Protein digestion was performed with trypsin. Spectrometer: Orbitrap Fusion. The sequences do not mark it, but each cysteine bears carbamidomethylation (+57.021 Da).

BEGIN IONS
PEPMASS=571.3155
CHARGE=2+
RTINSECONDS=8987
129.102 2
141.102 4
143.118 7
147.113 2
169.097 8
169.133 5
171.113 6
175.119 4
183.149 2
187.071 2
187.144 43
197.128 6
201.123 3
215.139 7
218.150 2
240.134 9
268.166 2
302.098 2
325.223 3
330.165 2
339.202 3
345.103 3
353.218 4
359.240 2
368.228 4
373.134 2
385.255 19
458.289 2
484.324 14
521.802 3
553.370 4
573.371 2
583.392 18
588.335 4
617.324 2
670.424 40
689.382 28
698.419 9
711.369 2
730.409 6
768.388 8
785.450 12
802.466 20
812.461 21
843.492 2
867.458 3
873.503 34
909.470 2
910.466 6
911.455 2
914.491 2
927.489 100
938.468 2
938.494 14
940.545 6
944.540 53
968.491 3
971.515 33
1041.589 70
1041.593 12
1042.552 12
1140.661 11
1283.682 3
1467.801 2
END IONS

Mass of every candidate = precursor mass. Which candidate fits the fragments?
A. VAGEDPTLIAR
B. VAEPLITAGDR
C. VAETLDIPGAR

The answer is A.

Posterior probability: 0.99
Peak identities: 175.119 [y1 +R]; 359.240 [y3 +IA]; 573.371 [y5 +TL]; 670.424 [y6 +P]; 785.450 [y7 +D]; 914.491 [y8 +E]; 971.515 [y9 +G]; 1042.552 [y10 +A]; 171.113 [b2 +VA]; 143.118 [a2]
Another precursor seems to contribute: TIDNDVVPIR, 2+, precursor 571.31. Ions: 215.139 [b2]; 330.165 [b3]; 385.255 [y3]; 484.324 [y4]; 583.392 [y5]; 698.419 [y6]; 812.461 [y7]; 927.489 [y8]